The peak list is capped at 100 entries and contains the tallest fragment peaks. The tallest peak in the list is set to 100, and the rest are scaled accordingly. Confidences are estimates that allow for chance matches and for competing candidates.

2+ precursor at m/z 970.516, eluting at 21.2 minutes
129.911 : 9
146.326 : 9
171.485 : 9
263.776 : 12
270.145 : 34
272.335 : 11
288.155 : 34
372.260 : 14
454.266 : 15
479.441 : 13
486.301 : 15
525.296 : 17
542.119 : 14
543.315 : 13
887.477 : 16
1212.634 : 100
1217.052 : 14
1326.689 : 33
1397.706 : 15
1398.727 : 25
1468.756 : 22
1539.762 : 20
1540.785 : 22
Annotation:
270.145,b3-H2O
288.155,b3
372.260,y3
454.266,b5-H2O
486.301,y4
525.296,b6-H2O
543.315,b6
887.477,y7
1212.634,y10
1326.689,y11
1397.706,y12
1468.756,y13
1539.762,y14
Putative peptide: TSVLAAANPVESQWNPKK, firm, 99%
Modified residues: none
Formula: C86H138N24O27
Calculated monoisotopic mass: 1939.0163 Da
Intensity explained: 72%
Cleavages seen: 9 of 17
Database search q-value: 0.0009
Precursor neutral mass: 1939.017 Da

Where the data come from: The origin of the sample is Xenopus laevis. Experimental condition: material: egg extract replicating chromatin; fraction: band 06. Protein digestion was performed with trypsin. Source instrument: Orbitrap Fusion Lumos.